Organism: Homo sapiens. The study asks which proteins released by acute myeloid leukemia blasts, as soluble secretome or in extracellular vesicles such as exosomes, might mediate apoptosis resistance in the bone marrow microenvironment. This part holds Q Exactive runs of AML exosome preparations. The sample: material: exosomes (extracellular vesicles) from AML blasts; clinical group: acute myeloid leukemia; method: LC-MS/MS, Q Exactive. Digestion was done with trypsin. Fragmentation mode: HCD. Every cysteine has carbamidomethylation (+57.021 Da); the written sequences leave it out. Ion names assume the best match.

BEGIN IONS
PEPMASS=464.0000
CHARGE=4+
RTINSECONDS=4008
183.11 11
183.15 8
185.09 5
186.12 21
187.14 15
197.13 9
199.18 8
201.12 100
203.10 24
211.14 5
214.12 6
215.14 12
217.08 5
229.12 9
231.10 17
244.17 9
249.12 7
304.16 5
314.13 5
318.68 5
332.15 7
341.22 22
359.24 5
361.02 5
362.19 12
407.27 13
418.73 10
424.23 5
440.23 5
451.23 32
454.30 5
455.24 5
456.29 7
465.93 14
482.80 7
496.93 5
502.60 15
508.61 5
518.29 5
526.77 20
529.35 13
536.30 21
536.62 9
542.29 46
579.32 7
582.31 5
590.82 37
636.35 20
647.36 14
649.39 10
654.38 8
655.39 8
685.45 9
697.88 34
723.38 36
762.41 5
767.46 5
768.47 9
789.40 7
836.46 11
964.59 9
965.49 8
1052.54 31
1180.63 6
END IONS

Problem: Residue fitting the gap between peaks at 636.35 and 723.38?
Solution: The interval measures 87.03 and matches serine (S), residue mass 87.03.

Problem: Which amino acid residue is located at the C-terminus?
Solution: Arginine, i.e. R.

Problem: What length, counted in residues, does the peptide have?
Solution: 16 amino acid residues.

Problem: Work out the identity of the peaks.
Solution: 201.12 (a2), 542.29 (y14³⁺), 590.82 (y10²⁺), 723.38 (y6), 697.88 (y12²⁺), 451.23 (y3), 1052.54 (y9), 203.10 (internal TE-CO), 186.12 (internal GK), 526.77 (y9²⁺), 636.35 (y5), 231.10 (internal TE), 187.14 (internal LT-CO), 647.36 (y11²⁺), 362.19 (y6²⁺), 215.14 (internal LT), 836.46 (y7), 418.73 (y7²⁺), 229.12 (b2), 197.13 (internal LT-H2O), 579.32 (y4), 332.15 (internal TET), 1180.63 (y10), 508.61 (y13³⁺), 318.68 (y5²⁺), 304.16 (y2), 582.31 (y10-NH3²⁺), 314.13 (internal TET-H2O), 762.41 (y13²⁺), 217.08 (internal SE)

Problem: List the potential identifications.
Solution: DLTETLKSELSGKFER
Chance of being right: 0.99
Probably co-isolated: NVPLPVIAELPPK/3 at m/z 462.95, with 214.12 (b2), 244.17 (y2), 341.22 (y3), 454.30 (y4), 654.38 (y6), 767.46 (y7)